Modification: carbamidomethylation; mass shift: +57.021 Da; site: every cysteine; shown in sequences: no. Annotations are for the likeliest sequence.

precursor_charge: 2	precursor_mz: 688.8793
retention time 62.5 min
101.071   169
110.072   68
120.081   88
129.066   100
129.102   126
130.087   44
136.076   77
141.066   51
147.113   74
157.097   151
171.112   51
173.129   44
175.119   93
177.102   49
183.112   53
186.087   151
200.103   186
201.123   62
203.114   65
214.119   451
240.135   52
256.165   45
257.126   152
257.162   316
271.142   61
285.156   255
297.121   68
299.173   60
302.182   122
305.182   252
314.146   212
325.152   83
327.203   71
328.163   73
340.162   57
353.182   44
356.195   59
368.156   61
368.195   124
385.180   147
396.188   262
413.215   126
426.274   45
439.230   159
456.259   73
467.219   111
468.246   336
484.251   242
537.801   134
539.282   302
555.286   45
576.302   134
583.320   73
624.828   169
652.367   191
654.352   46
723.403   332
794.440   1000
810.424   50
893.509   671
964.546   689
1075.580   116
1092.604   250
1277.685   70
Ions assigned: [(101.071, "imm Q"), (129.066, "int(GA)"), (129.102, "a2"), (130.087, "y1-NH3"), (136.076, "imm Y"), (147.113, "y1"), (157.097, "b2"), (171.112, "int(AV)"), (186.087, "int(GGA)"), (200.103, "int(AQ)"), (214.119, "b3"), (256.165, "int(AAL)"), (257.126, "int(GAQ)"), (257.162, "a4"), (271.142, "int(AQA)"), (285.156, "b4"), (299.173, "int(QAV)"), (305.182, "y3"), (314.146, "int(GGAQ)"), (327.203, "int(AALA)"), (328.163, "int(GAQA)"), (396.188, "b5-NH3"), (413.215, "b5"), (456.259, "a6"), (468.246, "y4"), (484.251, "b6"), (537.801, "y11-H2O++"), (539.282, "y5"), (583.320, "b7"), (652.367, "y6"), (654.352, "b8"), (723.403, "y7"), (794.440, "y8"), (893.509, "y9"), (964.546, "y10"), (1075.580, "y11-NH3"), (1092.604, "y11"), (1277.685, "y14")]
Interpretation: VGGAQAVAALAYGTK (very strong, 99%)
Mods: none; Chemical formula: C61H101N17O19; Calculated mass: 1375.7460 Da; Precursor mass error: -1.4 ppm; Bond coverage: 13 of 14; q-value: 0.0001; Measured neutral mass: 1375.744 Da; Residues the ladder does not order: G13-T14

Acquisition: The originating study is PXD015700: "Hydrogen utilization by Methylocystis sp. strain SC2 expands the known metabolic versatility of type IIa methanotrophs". The sample was sourced from Methylocystis hydrogenophila. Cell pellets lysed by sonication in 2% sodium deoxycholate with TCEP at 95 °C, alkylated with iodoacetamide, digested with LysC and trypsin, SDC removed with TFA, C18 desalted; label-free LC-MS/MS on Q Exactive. Sample details: strain: SC2; material: cells. Digestion enzyme: trypsin. MS used: Q Exactive.